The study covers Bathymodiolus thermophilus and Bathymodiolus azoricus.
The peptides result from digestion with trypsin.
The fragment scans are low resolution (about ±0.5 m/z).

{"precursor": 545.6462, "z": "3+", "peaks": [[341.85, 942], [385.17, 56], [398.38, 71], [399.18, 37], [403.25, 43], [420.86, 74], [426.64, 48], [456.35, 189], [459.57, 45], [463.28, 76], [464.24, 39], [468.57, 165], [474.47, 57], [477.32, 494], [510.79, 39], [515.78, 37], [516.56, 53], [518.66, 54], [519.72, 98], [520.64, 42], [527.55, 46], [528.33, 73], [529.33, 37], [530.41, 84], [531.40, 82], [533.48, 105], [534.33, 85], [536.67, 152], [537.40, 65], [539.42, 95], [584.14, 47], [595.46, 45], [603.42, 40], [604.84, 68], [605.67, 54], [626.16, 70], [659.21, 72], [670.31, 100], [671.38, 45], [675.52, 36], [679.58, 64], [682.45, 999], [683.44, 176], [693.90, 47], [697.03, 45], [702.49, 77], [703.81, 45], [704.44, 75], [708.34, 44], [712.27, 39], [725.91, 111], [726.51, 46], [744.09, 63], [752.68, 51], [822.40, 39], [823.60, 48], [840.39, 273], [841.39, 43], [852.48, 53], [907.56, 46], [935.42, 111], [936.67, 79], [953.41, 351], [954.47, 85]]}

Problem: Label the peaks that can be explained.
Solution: 456.35 [y4], 682.45 [y6], 341.85 [y6^2], 852.48 [y8], 725.91 [y14^2], 385.17 [b4], 670.31 [b7], 840.39 [b9], 953.41 [b10], 477.32 [b10^2], 935.42 [b10-18], 671.38 [b7 iso1], 683.44 [y6 iso1], 841.39 [b9 iso1], 954.47 [b10 iso1]

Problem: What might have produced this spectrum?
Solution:
* AITVGNNLGLPEPALR: 99%